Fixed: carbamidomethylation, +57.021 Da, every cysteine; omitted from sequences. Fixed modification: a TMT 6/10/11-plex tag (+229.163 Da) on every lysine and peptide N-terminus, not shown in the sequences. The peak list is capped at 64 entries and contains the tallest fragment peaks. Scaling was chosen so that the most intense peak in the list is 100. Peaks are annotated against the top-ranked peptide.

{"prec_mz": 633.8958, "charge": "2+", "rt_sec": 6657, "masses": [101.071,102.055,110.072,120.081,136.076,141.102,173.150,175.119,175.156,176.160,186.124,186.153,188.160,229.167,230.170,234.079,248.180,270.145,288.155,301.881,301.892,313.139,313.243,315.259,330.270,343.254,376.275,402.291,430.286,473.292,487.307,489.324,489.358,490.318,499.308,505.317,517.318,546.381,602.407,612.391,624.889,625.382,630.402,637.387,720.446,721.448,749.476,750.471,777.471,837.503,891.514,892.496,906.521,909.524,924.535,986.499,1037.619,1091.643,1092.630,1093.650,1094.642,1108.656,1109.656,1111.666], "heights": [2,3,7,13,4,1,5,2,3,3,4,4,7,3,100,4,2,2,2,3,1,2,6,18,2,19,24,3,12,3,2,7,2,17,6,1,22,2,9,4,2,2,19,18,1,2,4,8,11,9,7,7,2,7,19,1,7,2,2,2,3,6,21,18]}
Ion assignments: 376.275 [y1] | 490.318 [y2] | 637.387 [y3] | 750.471 [y4] | 837.503 [y5] | 924.535 [y6] | 343.254 [b1] | 430.286 [b2] | 517.318 [b3] | 630.402 [b4] | 777.471 [b5] | 891.514 [b6] | 473.292 [y2-NH3] | 906.521 [y6-H2O] | 499.308 [b3-H2O] | 612.391 [b4-H2O] | 315.259 [a1] | 402.291 [a2] | 489.324 [a3] | 602.407 [a4] | 749.476 [a5] | 624.889 [precursor-H2O++] | 625.382 [precursor-NH3++] | 270.145 [int SSL-H2O] | 288.155 [int SSL] | 120.081 [F immonium] | 230.170 [whole tag]
Peptide call: LSSLFNK
Probability correct: 0.99
Mods: only the fixed ones
Formula: C53[13C]8H101N11[15N]2O15
Share of listed intensity explained: 70%
Bond coverage: 6 of 6
Measured neutral mass: 1265.777 Da
Order not fixed by the main ion series: none

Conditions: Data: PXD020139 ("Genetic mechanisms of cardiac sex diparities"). The sample is from Mus musculus. Recorded for this sample: material: heart; mixed conditions: sexes and strains or genotypes in one TMT set; fraction: 3. The peptides result from digestion with trypsin. Spectra were acquired by HCD fragmentation; the instrument was Q Exactive HF.